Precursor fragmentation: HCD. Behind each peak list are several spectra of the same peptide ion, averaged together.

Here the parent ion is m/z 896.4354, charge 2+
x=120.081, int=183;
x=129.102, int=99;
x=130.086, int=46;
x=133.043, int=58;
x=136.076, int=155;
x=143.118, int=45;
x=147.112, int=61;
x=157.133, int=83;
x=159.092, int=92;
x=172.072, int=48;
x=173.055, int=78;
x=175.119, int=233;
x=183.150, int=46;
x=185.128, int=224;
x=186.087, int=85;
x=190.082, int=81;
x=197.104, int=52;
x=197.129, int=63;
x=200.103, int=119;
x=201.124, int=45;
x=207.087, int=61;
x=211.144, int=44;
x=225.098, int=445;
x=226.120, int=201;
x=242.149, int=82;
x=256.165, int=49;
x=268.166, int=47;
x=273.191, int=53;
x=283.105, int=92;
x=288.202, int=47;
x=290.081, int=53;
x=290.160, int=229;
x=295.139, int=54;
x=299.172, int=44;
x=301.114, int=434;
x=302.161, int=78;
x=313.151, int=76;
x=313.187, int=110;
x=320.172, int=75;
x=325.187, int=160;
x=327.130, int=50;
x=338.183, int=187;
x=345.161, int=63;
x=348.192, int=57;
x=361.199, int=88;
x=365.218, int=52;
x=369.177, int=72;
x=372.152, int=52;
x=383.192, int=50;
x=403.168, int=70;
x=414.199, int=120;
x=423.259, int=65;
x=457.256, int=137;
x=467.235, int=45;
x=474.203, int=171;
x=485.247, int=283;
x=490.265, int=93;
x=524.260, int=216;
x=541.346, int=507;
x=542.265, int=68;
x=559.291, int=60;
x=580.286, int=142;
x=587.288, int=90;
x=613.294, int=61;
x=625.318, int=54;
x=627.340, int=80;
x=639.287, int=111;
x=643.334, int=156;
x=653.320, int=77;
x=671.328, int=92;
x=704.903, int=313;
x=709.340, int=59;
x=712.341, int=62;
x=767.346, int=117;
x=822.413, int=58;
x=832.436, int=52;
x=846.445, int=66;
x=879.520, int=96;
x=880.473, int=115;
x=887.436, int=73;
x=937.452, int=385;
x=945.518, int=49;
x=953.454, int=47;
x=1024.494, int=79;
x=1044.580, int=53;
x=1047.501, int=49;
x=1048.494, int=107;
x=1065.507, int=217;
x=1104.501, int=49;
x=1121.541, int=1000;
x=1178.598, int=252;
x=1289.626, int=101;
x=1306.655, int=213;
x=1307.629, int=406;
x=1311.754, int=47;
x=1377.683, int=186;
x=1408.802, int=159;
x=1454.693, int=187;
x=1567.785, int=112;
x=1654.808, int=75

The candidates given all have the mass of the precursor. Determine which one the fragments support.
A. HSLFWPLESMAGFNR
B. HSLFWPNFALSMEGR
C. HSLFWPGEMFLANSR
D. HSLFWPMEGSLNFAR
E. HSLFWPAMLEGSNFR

E: HSLFWPAMLEGSNFR. b and y ion matches: 11 for A, 11 for B, 11 for C, 11 for D and 15 for E.

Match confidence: almost certain, 99%
Ions assigned: 175.119 y1, 580.286 y5, 709.340 y6, 822.413 y7, 953.454 y8, 1024.494 y9, 1121.541 y10, 1307.629 y11, 1454.693 y12, 1567.785 y13, 1654.808 y14, 225.098 b2, 338.183 b3, 485.247 b4, 671.328 b5, 1104.501 y10-NH3, 1289.626 y11-H2O, 207.087 b2-H2O, 320.172 b3-H2O, 467.235 b4-H2O, 653.320 b5-H2O, 197.104 a2, 457.256 a4, 643.334 a5, 887.436 parent-H2O(2+), 348.192 int(SLF), 542.265 int(PAMLE), 120.081 Imm-F, 159.092 Imm-W